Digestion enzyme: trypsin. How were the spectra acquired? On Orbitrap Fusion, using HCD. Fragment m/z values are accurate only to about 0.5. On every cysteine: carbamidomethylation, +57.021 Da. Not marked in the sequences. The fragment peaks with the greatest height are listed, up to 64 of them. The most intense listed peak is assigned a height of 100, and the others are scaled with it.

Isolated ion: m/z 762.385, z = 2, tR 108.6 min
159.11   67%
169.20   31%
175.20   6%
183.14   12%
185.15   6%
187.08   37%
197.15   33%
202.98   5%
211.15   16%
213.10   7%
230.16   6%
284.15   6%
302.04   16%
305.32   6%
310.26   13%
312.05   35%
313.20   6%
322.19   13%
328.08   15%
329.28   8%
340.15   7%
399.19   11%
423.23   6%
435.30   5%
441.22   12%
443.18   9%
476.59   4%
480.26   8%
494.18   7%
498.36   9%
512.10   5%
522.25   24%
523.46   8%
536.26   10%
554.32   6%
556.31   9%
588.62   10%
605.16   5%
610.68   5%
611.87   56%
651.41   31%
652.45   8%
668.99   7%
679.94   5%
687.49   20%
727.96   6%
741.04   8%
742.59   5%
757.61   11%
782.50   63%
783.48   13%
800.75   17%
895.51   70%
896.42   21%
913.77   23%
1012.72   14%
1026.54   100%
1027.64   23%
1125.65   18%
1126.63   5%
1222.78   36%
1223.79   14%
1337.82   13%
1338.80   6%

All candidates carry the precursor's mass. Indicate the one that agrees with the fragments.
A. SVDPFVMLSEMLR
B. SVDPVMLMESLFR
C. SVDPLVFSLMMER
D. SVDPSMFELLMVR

SVDPVMLMESLFR, listed as B. Counting the matched b and y ions gives 9 for A, 18 for B, 13 for C and 9 for D.

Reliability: very high, 99%
Peak identities: 159.11 a2+, 169.20 b2-H2O+, 175.20 y1+, 187.08 b2+, 284.15 b3-H2O+, 302.04 b3+, 305.32 y2-NH3+, 322.19 y2+, 399.19 b4+, 435.30 y3+, 480.26 b5-H2O+, 498.36 b5+, 522.25 y4+, 554.32 y9-H2O++, 611.87 y10++, 651.41 y5+, 652.45 y5+ isotope, 742.59 b7+, 782.50 y6+, 783.48 y6+ isotope, 895.51 y7+, 896.42 y7+ isotope, 1026.54 y8+, 1027.64 y8+ isotope, 1125.65 y9+, 1126.63 y9+ isotope, 1222.78 y10+, 1223.79 y10+ isotope, 1337.82 y11+, 1338.80 y11+ isotope